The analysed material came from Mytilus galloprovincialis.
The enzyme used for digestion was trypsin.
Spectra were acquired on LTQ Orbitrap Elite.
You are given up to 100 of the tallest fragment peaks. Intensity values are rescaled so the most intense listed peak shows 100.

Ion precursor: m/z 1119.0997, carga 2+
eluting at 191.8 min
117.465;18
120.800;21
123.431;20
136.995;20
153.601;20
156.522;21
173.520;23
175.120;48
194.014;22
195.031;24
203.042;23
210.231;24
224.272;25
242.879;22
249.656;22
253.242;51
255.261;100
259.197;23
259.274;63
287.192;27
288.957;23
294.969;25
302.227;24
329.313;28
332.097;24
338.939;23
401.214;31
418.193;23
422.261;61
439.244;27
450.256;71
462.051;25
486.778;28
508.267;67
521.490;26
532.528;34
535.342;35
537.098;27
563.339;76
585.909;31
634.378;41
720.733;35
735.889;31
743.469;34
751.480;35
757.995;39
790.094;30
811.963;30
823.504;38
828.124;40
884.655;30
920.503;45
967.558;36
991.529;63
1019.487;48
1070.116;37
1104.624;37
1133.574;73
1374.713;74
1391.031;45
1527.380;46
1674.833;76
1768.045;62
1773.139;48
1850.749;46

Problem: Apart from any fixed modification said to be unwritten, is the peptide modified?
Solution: Yes, report a TMT 6/10/11-plex tag on the N-terminus.

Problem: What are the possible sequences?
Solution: (+229.16)-GYIATQGALPNTVVDFWR
Estimated probability: 99%

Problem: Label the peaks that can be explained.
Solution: {"175.120": "y1", "259.197": "a1", "287.192": "b1", "422.261": "a2", "450.256": "b2", "508.267": "y3", "535.342": "a3", "563.339": "b3", "634.378": "b4", "920.503": "b7", "991.529": "b8", "1019.487": "y8-NH3", "1104.624": "b9", "1133.574": "y9", "1374.713": "y12"}